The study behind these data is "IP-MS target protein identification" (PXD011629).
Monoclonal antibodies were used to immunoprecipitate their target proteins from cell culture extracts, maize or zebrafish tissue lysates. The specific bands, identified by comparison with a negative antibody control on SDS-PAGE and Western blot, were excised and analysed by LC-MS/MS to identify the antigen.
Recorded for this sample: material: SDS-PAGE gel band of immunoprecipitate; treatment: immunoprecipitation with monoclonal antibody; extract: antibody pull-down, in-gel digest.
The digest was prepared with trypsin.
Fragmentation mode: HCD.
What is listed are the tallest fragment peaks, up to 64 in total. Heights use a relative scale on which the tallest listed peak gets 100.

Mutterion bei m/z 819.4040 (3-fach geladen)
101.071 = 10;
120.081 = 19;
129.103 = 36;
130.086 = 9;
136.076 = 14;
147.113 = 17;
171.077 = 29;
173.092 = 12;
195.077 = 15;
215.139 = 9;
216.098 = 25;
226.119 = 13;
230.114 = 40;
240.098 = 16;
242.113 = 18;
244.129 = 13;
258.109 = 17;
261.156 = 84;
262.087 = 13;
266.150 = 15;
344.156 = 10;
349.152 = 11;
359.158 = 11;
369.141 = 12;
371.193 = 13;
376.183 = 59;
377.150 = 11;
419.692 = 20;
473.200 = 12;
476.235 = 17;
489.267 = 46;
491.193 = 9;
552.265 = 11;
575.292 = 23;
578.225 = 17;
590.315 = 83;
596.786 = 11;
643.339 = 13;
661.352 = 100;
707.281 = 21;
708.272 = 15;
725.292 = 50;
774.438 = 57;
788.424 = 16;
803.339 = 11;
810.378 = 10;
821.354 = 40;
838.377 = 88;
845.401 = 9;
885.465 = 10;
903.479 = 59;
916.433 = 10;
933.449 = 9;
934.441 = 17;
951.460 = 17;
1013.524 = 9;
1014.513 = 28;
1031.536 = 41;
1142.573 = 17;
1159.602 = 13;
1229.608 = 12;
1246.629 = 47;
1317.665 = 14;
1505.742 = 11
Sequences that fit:
  TQM[Oxidation]NSFLLSTASQQEIATLDNK 99%
Formula: C103H170N28O39S | Calculated monoisotopic mass: 2455.1901 Da | Explained intensity: 84% | Bond coverage: 19 of 21 | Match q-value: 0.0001 | Protein match: SWI/SNF-related matrix-associated actin-dependent regulator of chromatin subfamily D member 1 (SMARCD1, Q96GM5) | Precursor neutral mass: 2455.190 Da | Stretches of unproven order: T1-Q2, S9-T10
Assigned peaks:
m/z 147.113: y1
m/z 261.156: y2
m/z 376.183: y3
m/z 489.267: y4
m/z 590.315: y5
m/z 661.352: y6
m/z 774.438: y7
m/z 903.479: y8
m/z 1031.536: y9
m/z 1159.602: y10
m/z 1246.629: y11
m/z 1317.665: y12
m/z 1505.742: y14
m/z 230.114: b2
m/z 377.150: b3
m/z 491.193: b4
m/z 578.225: b5
m/z 725.292: b6
m/z 838.377: b7
m/z 951.460: b8
m/z 129.103: y1-H2O
m/z 130.086: y1-NH3
m/z 244.129: y2-NH3
m/z 359.158: y3-NH3
m/z 643.339: y6-H2O
m/z 885.465: y8-H2O
m/z 1013.524: y9-H2O
m/z 1014.513: y9-NH3
m/z 1142.573: y10-NH3
m/z 1229.608: y11-NH3
m/z 707.281: b6-H2O
m/z 708.272: b6-NH3
m/z 821.354: b7-NH3
m/z 933.449: b8-H2O
m/z 934.441: b8-NH3
m/z 349.152: a3
m/z 810.378: a7
m/z 173.092: int(TA)
m/z 215.139: int(TL)
m/z 216.098: int(SQ)
m/z 240.098: int(QE-H2O)
m/z 258.109: int(QE)
m/z 262.087: int(M[Oxidation]N)
m/z 344.156: int(SQQ)
m/z 371.193: int(QEI)
m/z 473.200: int(SQQE)
m/z 101.071: imm. Q
m/z 120.081: imm. F